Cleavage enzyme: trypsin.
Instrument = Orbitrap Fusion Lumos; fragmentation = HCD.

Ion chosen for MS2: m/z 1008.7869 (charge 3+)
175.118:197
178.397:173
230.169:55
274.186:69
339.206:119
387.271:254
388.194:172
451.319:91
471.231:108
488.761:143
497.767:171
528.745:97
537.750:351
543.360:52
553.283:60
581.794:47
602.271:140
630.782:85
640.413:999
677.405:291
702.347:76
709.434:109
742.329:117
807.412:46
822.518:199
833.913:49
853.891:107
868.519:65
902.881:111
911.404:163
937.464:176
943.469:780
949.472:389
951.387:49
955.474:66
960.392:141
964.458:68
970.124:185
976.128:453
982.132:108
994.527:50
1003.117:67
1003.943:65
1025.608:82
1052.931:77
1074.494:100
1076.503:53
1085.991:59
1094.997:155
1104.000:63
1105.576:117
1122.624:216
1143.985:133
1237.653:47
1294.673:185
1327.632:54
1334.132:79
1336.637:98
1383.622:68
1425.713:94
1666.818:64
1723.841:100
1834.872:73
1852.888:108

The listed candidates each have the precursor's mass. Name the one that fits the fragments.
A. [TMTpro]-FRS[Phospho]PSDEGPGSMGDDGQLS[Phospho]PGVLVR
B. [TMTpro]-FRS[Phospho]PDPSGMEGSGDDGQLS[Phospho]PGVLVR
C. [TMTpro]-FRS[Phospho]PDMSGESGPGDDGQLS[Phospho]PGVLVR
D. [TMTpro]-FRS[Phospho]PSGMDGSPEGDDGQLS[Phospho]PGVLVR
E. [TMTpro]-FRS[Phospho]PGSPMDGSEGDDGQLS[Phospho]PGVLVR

A, peptide [TMTpro]-FRS[Phospho]PSDEGPGSMGDDGQLS[Phospho]PGVLVR.

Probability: 0.99
Explained peaks:
- y1, 175.118
- y2, 274.186
- b3-H3PO4²⁺, 339.206
- y3, 387.271
- b3²⁺, 388.194
- b5-H2O²⁺, 471.231
- b6-H3PO4²⁺, 488.761
- b6-H2O²⁺, 528.745
- b6²⁺, 537.750
- y5, 543.360
- b8-H3PO4²⁺, 581.794
- b7²⁺, 602.271
- b8²⁺, 630.782
- y6, 640.413
- b3-H3PO4, 677.405
- b11-H3PO4²⁺, 702.347
- y7-H3PO4, 709.434
- b11-H2O²⁺, 742.329
- y7, 807.412
- y8-H3PO4, 822.518
- y17-H3PO4²⁺, 833.913
- b14-H3PO4²⁺, 853.891
- b14²⁺, 902.881
- y18²⁺, 911.404
- b15-H2O²⁺, 951.387
- b15²⁺, 960.392
- parent-H3PO4³⁺, 976.128
- parent-NH3³⁺, 1003.117
- b17-H3PO4²⁺, 1003.943
- b17²⁺, 1052.931
- b6, 1074.494
- y22-H3PO4²⁺, 1076.503
- y10, 1105.576
- y11-H3PO4, 1122.624
- b19-H3PO4²⁺, 1143.985
- y12-H3PO4, 1237.653
- y13-H3PO4, 1294.673
- y14-H3PO4, 1425.713
- y17-H3PO4, 1666.818
- y18-H3PO4, 1723.841
- y19-H3PO4, 1852.888